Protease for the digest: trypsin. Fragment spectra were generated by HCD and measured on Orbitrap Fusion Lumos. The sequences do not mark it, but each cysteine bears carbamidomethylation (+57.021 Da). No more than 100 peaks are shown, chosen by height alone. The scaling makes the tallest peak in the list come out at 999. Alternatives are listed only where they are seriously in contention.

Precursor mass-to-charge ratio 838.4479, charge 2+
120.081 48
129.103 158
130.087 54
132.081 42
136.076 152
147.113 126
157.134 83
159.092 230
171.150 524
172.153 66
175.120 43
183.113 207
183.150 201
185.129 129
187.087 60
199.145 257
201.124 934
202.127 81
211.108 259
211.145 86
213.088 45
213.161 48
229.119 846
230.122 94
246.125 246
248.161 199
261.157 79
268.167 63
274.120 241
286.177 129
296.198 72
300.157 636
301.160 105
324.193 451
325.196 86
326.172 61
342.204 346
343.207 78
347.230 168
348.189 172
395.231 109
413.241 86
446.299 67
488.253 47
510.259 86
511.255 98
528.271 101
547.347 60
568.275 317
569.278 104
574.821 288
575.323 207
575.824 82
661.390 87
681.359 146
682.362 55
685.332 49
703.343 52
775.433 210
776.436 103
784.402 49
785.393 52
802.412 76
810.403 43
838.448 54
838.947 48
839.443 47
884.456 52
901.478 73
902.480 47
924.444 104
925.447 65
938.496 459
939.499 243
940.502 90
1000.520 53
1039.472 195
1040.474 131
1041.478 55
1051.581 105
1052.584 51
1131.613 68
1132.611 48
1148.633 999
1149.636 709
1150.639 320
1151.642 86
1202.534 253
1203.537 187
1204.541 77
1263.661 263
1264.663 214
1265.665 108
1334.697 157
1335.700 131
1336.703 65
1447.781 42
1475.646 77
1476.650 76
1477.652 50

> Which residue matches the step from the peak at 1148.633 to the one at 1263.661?
For a gap of 115.028, the match is aspartate (D), with residue mass 115.027.

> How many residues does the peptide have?
Residues: 15.

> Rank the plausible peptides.
EVLADPIYNNTVVTK (0.99)

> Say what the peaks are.
y10 1148.633 | a2 201.124 | b2 229.119 | y10 iso1 1149.636 | internal LAD 300.157 | y8 938.496 | b3-18 324.193 | b3 342.204 | y10 iso2 1150.639 | y10^2+ 574.821 | y11 1263.661 | b2-18 211.108 | y8 iso1 939.499 | y11 iso1 1264.663 | y7 775.433 | y10^2+ iso1 575.323 | internal PI-28 183.150 | y2 248.161 | y3 347.230 | y1-18 129.103 | y12 1334.697 | imm. Y 136.076 | y12 iso1 1335.700 | internal LA 185.129 | y1 147.113 | b4-18 395.231 | y11 iso2 1265.665 | y9 1051.581 | internal LAD iso1 301.160 | y7 iso1 776.436 | b5 528.271 | b2 iso1 230.122 | y8 iso2 940.502 | y6 661.390 | b4 413.241 | b5-18 510.259 | internal PI 211.145 | b3-18 iso1 325.196 | y10 iso3 1151.642 | internal LA-28 157.134 | y10^2+ iso2 575.824 | a2 iso1 202.127 | b3 iso1 343.207 | b8 901.478 | y10-17 1131.613 | y4 446.299 | y12 iso2 1336.703 | internal DPI 326.172 | y5 547.347 | p^2+ 838.448 | y1-17 130.087 | internal PIYNNT 703.343 | y9 iso1 1052.584 | y10-17 iso1 1132.611 | p^2+ iso1 838.947 | internal VL 213.161 | p^2+ iso2 839.443 | internal PIYN 488.253 | b8 iso1 902.480 | internal DP 213.088 | y13 1447.781
Likely interfering peptide: VVSWYDNEIGYSNK, charge 2, m/z 837.39; its peaks: b2 199.145 | y2 261.157 | b3 286.177 | y3 348.189 | y4 511.255 | y5 568.275 | y6 681.359 | y7 810.403 | y8 924.444 | y9 1039.472 | y10 1202.534 | y12 1475.646